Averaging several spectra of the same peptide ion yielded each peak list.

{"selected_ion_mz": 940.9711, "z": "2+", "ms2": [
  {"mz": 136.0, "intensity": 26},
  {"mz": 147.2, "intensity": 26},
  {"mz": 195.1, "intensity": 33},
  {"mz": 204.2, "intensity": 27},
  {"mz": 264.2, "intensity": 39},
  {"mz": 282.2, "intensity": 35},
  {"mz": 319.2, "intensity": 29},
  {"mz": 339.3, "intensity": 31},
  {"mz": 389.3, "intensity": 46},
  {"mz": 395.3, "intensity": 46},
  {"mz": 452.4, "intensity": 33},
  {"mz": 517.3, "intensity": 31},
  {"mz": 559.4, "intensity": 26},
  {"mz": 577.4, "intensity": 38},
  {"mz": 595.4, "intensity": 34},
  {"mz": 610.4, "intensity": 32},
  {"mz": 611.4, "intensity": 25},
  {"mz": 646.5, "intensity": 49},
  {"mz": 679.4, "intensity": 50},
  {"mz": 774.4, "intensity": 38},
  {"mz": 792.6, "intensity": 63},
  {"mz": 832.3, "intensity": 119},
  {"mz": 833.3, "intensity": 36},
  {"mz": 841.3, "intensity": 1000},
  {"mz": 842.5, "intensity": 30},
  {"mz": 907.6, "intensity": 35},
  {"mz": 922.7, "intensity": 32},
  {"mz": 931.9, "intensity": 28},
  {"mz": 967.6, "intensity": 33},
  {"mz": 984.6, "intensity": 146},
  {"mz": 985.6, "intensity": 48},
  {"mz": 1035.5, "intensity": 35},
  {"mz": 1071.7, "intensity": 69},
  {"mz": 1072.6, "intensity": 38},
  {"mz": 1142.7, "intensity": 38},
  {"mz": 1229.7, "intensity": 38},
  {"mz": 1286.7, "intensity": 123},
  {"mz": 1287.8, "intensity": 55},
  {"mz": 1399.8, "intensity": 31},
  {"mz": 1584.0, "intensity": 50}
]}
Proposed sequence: EAPPSLGSASPLQEQNQK
Chance of being right: 99%
Modified residues: none; Chemical formula: C79H129N23O30; Calculated monoisotopic mass: 1879.9276 Da; Bond coverage: 14 of 17
Identified fragments:
- 147.2: y1
- 389.3: y3
- 395.3: b4
- 517.3: y4
- 577.4: b6-H2O
- 595.4: b6
- 646.5: y5
- 774.4: y6
- 832.3: y16-H2O²⁺
- 841.3: y16²⁺
- 967.6: y8-NH3
- 984.6: y8
- 985.6: y8+i
- 1071.7: y9
- 1072.6: y9+i
- 1142.7: y10
- 1229.7: y11
- 1286.7: y12
- 1287.8: y12+i
- 1399.8: y13
- 1584.0: y15

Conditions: Sample from Zea mays. MS2 fragmentation method: HCD. Fragment tolerance: 0.5 m/z.